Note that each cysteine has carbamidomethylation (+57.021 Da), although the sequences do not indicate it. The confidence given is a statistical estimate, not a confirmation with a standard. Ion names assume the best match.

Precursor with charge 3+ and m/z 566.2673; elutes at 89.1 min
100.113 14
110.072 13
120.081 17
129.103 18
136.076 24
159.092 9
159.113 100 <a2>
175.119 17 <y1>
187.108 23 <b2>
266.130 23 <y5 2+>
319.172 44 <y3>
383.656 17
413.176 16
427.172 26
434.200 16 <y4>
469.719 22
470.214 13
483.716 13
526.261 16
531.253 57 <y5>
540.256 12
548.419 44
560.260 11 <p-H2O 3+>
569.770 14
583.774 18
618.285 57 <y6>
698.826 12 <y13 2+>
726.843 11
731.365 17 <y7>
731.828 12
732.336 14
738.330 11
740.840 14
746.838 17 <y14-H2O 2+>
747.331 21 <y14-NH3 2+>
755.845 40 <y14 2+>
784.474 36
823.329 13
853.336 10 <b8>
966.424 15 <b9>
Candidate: SVNGQIESLISPDGSR plus a calcium ion in place of two protons (+37.947 Da), site not determined
Match probability: 90%
Observed mass: 1695.780 Da

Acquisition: Digestion: trypsin. MS instrument: Q Exactive.